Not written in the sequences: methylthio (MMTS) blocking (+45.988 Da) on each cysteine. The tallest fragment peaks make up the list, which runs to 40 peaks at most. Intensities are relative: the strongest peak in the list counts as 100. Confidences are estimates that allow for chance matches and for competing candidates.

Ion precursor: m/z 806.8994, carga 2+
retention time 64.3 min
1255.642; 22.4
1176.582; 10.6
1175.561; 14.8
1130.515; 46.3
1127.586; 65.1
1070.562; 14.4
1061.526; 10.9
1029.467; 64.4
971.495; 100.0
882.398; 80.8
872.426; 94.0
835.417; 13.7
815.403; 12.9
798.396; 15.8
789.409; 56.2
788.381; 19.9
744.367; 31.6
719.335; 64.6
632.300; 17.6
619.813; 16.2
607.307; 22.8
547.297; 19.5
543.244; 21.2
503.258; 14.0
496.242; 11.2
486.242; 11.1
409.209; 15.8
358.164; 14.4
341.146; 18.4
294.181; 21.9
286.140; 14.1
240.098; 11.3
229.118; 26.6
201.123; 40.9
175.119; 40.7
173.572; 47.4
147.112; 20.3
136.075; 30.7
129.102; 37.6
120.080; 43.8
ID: DLEQGVVGAHGLLCR (0.99)
Mods: only the fixed ones | Calculated monoisotopic mass: 1611.7861 Da | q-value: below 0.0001
Interpreted peaks:
y1: 175.119
a2: 201.123
b2: 229.118
b3: 358.164
b5: 543.244
y5: 607.307
y12-NH3^2+: 619.813
y6: 744.367
b8: 798.396
y7: 815.403
y8: 872.426
y9: 971.495
y10: 1070.562
y11: 1127.586
y12: 1255.642
Likely interfering peptide: YKLVDESPENLTFYSENVDR/3 at m/z 806.72, with y4 503.258, y5 632.300, y6 719.335, b7 835.417, y7 882.398, y8 1029.467, y9 1130.515, b10 1175.561

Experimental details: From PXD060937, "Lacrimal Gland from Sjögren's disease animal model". The biological material was derived from Mus musculus. The sample: material: lacrimal gland; strain: BALB/c; health: healthy control; time: 38 weeks of age; extract: urea lysate, S-Trap tryptic digest. The proteins were cleaved with trypsin. Instrument: Orbitrap Fusion ETD, HCD.